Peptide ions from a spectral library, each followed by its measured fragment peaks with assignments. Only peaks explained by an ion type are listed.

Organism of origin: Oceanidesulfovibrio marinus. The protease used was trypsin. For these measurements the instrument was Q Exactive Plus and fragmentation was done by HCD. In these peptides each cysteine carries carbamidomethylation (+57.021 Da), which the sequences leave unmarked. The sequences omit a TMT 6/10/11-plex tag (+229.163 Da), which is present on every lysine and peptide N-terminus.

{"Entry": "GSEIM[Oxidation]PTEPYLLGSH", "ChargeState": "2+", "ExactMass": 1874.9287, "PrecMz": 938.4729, "mz": [110.071, 136.075, 156.077, 225.098, 230.170, 233.128, 243.108, 261.123, 282.119, 287.191, 300.130, 310.139, 328.149, 374.204, 395.202, 413.213, 425.202, 475.271, 487.291, 503.266, 508.287, 526.298, 544.315, 588.266, 588.355, 616.349, 631.344, 689.362, 699.387, 701.349, 763.385, 786.414, 906.472, 915.456, 929.464, 961.484, 1026.530, 1062.537, 1063.531, 1072.518, 1090.528, 1113.553, 1196.593, 1286.649, 1322.650, 1350.645, 1399.729, 1463.729, 1512.811, 1569.834, 1570.840, 1576.810, 1633.829], "ab": [0.30, 0.04, 1.00, 0.11, 0.09, 0.14, 0.31, 0.11, 0.09, 0.03, 0.56, 0.05, 0.04, 0.10, 0.05, 0.31, 0.02, 0.02, 0.02, 0.35, 0.01, 0.11, 0.02, 0.02, 0.11, 0.19, 0.02, 0.01, 0.16, 0.02, 0.27, 0.21, 0.39, 0.03, 0.06, 0.05, 0.20, 0.02, 0.02, 0.02, 0.28, 0.05, 0.02, 0.05, 0.01, 0.04, 0.07, 0.06, 0.05, 0.03, 0.03, 0.04, 0.02], "assignment": ["immonium H", "immonium Y", "y1", "y2-H2O", "cleaved tag", "PY-CO internal", "y2", "PY internal", "y3-H2O", "b1", "y3", "PTE-H2O internal", "PTE internal", "PYL internal", "y4-H2O", "y4", "PTEP internal", "a3", "PYLL internal", "b3", "y5-H2O", "y5", "PYLLG internal", "PTEPY internal", "a4", "b4", "PYLLGS internal", "y6", "b5-CH4SO", "PTEPYL internal", "b5", "y7", "precursor-CH4SO^2", "y8", "precursor-H2O^2", "b7", "b8-CH4SO", "a8", "a8 iso1", "b8-H2O", "b8", "y10", "y11-CH4SO", "b10-CH4SO", "a10", "b10", "b11-CH4SO", "b11", "b12-CH4SO", "b13-CH4SO", "b13-CH4SO iso1", "b12", "b13"]}
Posterior probability: 99%

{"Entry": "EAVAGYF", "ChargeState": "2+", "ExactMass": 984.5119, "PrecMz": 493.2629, "mz": [102.055, 120.081, 136.076, 166.086, 230.170, 329.148, 331.217, 359.212, 402.256, 430.250, 501.322, 529.318, 572.361, 600.354, 657.376, 792.445, 820.440], "ab": [0.04, 0.55, 1.00, 0.45, 0.40, 0.03, 0.02, 0.08, 0.03, 0.15, 0.04, 0.28, 0.01, 0.20, 0.55, 0.09, 0.04], "assignment": ["immonium E", "immonium F", "immonium Y", "y1", "cleaved tag", "y2", "a1", "b1", "a2", "b2", "a3", "b3", "a4", "b4", "b5", "a6", "b6"]}
Posterior probability: 98%